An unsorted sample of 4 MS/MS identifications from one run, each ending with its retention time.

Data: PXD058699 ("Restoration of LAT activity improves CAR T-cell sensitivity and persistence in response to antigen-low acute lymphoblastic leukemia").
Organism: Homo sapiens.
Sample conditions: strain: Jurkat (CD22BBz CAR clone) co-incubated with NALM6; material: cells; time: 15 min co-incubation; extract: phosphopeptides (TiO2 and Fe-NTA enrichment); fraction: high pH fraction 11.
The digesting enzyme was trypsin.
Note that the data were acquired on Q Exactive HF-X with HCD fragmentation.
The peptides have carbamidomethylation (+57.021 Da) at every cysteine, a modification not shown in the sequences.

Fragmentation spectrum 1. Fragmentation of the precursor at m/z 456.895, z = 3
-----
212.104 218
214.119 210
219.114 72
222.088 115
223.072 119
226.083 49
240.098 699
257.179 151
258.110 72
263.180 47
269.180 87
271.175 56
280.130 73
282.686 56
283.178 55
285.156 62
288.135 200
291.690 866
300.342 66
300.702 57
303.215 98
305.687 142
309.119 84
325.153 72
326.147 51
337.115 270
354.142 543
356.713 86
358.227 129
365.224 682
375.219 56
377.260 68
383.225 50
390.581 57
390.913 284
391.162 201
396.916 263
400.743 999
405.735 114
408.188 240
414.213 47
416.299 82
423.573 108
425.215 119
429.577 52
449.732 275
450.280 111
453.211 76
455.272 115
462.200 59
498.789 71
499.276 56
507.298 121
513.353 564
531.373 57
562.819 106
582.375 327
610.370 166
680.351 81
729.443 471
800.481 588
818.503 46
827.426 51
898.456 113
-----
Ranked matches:
#1 EQNVAFS(+79.97)PLKR (secure, 99%)
Labelled peaks: 303.215: y2, 416.299: y3, 513.353: y4, 257.179: y4^2+, 680.351: y5, 827.426: y6, 414.213: y6^2+, 898.456: y7, 449.732: y7^2+, 258.110: b2, 582.375: y5-98, 291.690: y5-98^2+, 729.443: y6-98, 365.224: y6-98^2+, 800.481: y7-98, 400.743: y7-98^2+, 450.280: y8-98^2+, 507.298: y9-98^2+, 240.098: b2-18, 354.142: b3-18, 453.211: b4-18, 214.119: NV internal, 219.114: AF internal, 285.156: NVA internal
Recorded at 55.4 min

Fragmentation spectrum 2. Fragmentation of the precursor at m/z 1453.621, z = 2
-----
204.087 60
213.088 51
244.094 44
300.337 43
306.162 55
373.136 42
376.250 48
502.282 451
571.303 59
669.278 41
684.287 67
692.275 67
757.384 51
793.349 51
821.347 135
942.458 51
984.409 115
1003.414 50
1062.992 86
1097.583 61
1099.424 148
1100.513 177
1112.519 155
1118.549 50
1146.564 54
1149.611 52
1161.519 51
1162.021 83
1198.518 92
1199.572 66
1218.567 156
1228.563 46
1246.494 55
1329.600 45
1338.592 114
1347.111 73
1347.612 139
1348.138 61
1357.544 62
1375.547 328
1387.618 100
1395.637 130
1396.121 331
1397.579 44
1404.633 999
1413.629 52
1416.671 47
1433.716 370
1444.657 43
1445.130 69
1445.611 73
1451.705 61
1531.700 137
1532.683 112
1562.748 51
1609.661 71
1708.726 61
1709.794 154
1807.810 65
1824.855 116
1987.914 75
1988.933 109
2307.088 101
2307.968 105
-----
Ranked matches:
#1 DQEPDVHYDFEPHVSANAWS(+79.97)PVMR (secure, 99%)
Labelled peaks: 306.162: y2, 502.282: y4, 669.278: y5, 1198.518: y10, 1531.700: y13, 1807.810: y15, 1161.519: y19^2+, 1396.121: y23^2+, 244.094: b2, 373.136: b3, 684.287: b6, 821.347: b7, 984.409: b8, 1099.424: b9, 1246.494: b10, 1375.547: b11, 1609.661: b13, 1708.726: b14, 571.303: y5-98, 757.384: y6-98, 942.458: y8-98, 1433.716: y13-98, 1562.748: y14-98, 1824.855: y16-98, 1987.914: y17-98, 1062.992: y18-98^2+, 1112.519: y19-98^2+, 1218.567: y21-98^2+, 1347.111: y23-98^2+, 1357.544: b11-18, 793.349: a7, 1404.633: precursor-98^2+, 213.088: PD internal, 1162.021: y19^2+ M+1, 1347.612: y23-98^2+ M+1, 1988.933: y17-98 M+1
Recorded at 100.1 min

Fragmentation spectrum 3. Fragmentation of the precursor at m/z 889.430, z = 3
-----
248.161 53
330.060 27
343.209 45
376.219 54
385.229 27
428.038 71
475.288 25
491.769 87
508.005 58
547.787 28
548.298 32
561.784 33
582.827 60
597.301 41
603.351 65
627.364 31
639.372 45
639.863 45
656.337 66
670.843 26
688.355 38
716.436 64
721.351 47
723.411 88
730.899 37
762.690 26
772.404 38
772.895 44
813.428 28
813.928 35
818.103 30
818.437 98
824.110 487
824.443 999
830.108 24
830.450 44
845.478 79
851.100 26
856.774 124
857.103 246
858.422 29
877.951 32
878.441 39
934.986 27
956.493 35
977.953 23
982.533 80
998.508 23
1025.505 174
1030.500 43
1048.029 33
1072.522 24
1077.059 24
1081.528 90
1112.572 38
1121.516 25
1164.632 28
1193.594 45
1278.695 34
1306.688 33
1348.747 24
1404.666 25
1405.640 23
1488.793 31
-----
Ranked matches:
#1 SVRPTDSNVS(+79.97)PAIS(+79.97)IHEIGAVGATK (probable, 95%)
Labelled peaks: 248.161: y2, 376.219: y4, 475.288: y5, 603.351: y7, 716.436: y8, 845.478: y9, 982.533: y10, 491.769: y10^2+, 688.355: y13^2+, 772.404: y15^2+, 343.209: b3, 656.337: b6, 956.493: b9, 1404.666: b13, 1164.632: y12-98, 582.827: y12-98^2+, 639.372: y13-98^2+, 1348.747: y14-98, 723.411: y15-98^2+, 1025.505: b10-98, 561.784: b11-98^2+, 1193.594: b12-98, 597.301: b12-98^2+, 1306.688: b13-98, 856.774: precursor-98^3+, 857.103: precursor-98^3+ M+1
Recorded at 82.1 min

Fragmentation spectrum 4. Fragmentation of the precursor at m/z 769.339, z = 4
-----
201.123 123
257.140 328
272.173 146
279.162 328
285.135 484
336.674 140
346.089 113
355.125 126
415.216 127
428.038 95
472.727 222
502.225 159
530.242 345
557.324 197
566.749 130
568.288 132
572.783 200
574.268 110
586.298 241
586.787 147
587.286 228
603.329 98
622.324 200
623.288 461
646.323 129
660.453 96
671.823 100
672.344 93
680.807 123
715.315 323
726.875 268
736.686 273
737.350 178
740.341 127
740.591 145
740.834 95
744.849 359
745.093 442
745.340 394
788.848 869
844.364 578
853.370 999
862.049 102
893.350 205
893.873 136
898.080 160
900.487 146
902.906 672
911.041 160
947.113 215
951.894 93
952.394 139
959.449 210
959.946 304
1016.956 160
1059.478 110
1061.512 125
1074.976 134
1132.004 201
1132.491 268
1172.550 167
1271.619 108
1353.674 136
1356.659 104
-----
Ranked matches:
#1 HFSTLKDDDLVEFS(+79.97)DLESEDDERPR (secure, 99%)
Labelled peaks: 272.173: y2, 557.324: y4, 279.162: y4^2+, 672.344: y5, 336.674: y5^2+, 502.225: y8^2+, 1132.491: y9, 566.749: y9^2+, 623.288: y10^2+, 680.807: y11^2+, 951.894: y15^2+, 285.135: b2, 586.298: b5, 415.216: b7^2+, 472.727: b8^2+, 1059.478: b9, 530.242: b9^2+, 1172.550: b10, 586.787: b10^2+, 1271.619: b11, 715.315: y12-98^2+, 788.848: y13-98^2+, 853.370: y14-98^2+, 893.350: y14-18^2+, 902.906: y15-98^2+, 959.449: y16-98^2+, 1016.956: y17-98^2+, 1132.004: y19-98^2+, 568.288: b5-18, 257.140: a2, 744.849: precursor-98^4+, 346.089: DDD internal, 745.093: precursor-98^4+ M+1, 745.340: precursor-98^4+ M+2, 952.394: y15^2+ M+1, 959.946: y16-98^2+ M+1
Recorded at 88.0 min